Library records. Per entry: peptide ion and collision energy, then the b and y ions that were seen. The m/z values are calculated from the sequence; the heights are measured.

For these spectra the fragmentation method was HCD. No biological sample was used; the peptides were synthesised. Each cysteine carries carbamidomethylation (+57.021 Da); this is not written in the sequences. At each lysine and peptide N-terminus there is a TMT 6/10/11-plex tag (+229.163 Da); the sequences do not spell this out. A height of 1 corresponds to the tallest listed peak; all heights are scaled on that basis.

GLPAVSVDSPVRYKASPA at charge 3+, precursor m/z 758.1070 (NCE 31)
187.108(0.06) y2+
274.140(0.01) y3+
287.192(0.05) b1+
400.276(0.21) b2+
568.366(0.04) b4+
609.364(0.02) y9++
652.880(1.00) y10++
667.434(0.05) b5+
702.435(0.01) y5+
704.411(0.01) b12++
710.393(0.01) y11++
754.466(0.02) b6+
803.444(0.01) y13++
937.023(0.12) y16++
968.561(0.16) b8+

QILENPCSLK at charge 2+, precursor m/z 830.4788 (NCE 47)
358.229(1.00) b1+
376.276(0.22) y1+
471.313(0.31) b2+
489.360(0.06) y2+
576.392(0.06) y3+
584.397(0.13) b3+
713.440(0.08) b4+
736.422(0.02) y4+
827.482(0.04) b5+
833.475(0.06) y5+

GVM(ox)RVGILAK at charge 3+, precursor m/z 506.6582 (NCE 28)
280.702(0.25) y3++
287.192(0.05) b1+
337.244(0.02) y4++
345.202(0.66) b4++
376.276(0.26) y1+
394.736(0.10) b5++
423.247(0.14) b6++
447.313(1.00) y2+
479.789(0.13) b7++
493.340(0.08) y7++
533.295(0.04) b3+
536.331(0.10) b8++
560.397(0.52) y3+
566.857(0.04) y8++
571.849(0.07) b9++
616.392(0.03) y9++
730.502(0.19) y5+

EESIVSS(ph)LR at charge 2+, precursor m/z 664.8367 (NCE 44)
175.119(1.00) y1+
288.203(0.34) y2+
359.213(0.32) b1+
421.213(0.09) y7++
488.255(0.36) b2+
575.287(0.87) b3+
688.371(0.59) b4+
787.440(0.20) b5+

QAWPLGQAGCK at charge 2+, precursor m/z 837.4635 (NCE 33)
358.229(0.62) b1+
376.276(0.26) y1+
429.266(1.00) b2+
530.295(0.06) y8++
536.306(0.07) y2+
593.328(0.24) y3+
615.345(0.82) b3+
623.334(0.04) y9++
664.365(0.22) y4+
712.398(0.04) b4+
792.424(0.08) y5+
825.482(0.09) b5+
849.445(0.34) y6+
882.503(0.04) b6+
962.529(0.09) y7+
1010.562(0.07) b7+
1059.582(0.92) y8+
1081.599(0.04) b8+
1245.661(0.10) y9+
1298.651(0.03) b10+
1316.698(0.08) y10+